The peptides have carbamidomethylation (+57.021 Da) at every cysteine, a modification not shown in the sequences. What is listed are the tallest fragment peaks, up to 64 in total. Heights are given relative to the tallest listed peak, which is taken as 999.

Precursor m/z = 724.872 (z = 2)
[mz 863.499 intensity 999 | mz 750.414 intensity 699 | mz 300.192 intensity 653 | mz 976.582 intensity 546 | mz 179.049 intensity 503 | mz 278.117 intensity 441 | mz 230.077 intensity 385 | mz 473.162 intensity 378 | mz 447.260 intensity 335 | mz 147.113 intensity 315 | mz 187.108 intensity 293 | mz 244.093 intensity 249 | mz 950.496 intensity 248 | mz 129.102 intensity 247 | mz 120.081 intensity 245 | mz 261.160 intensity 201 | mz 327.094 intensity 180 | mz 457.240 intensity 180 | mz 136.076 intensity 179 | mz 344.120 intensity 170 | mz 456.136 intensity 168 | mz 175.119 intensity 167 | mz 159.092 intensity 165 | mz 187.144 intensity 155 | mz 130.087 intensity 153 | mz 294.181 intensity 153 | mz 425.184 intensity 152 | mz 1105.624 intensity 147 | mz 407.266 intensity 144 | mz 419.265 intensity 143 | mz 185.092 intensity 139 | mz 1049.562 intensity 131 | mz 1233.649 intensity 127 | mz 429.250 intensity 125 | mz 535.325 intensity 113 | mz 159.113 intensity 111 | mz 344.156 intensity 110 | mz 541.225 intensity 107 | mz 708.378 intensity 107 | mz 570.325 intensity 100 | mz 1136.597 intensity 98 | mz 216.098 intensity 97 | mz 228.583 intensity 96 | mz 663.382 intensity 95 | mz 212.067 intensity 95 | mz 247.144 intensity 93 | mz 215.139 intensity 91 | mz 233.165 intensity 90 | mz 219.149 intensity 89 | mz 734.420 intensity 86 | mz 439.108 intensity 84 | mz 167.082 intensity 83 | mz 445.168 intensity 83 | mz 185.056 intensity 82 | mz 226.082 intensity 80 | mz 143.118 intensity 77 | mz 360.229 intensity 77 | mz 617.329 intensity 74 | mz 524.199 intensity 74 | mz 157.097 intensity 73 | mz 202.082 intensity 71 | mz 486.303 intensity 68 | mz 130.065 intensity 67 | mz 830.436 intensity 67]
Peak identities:
147.113: y1
294.181: y2
407.266: y3
535.325: y4
663.382: y5
750.414: y6
863.499: y7
976.582: y8
1105.624: y9
230.077: b2
344.120: b3
473.162: b4
129.102: y1-H2O
130.087: y1-NH3
212.067: b2-H2O
327.094: b3-NH3
456.136: b4-NH3
202.082: a2
445.168: a4
216.098: int(SQ)
226.082: int(NE-H2O)
233.165: int(LF-CO)
244.093: int(NE)
261.160: int(LF)
344.156: int(SQQ)
457.240: int(LSQQ)
120.081: imm F
Likeliest peptide: DNNEILSQQLFK
Certainty: 99%
Formula: C63H101N17O22 | Order not shown by the fragments: D1-N2

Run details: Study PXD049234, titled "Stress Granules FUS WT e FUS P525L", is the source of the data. In terms of species, the sample is from Homo sapiens. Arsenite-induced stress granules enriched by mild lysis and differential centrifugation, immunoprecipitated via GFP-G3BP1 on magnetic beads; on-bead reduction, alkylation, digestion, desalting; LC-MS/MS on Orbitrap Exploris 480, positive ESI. Experimental condition: material: stress granule immunoprecipitate; genotype: FUS wild type; treatment: anti-GFP pull-down (GFP-G3BP1); stress: sodium arsenite 0.5 mM. Proteins were digested with trypsin. Data were collected with HCD fragmentation on Orbitrap Exploris 480.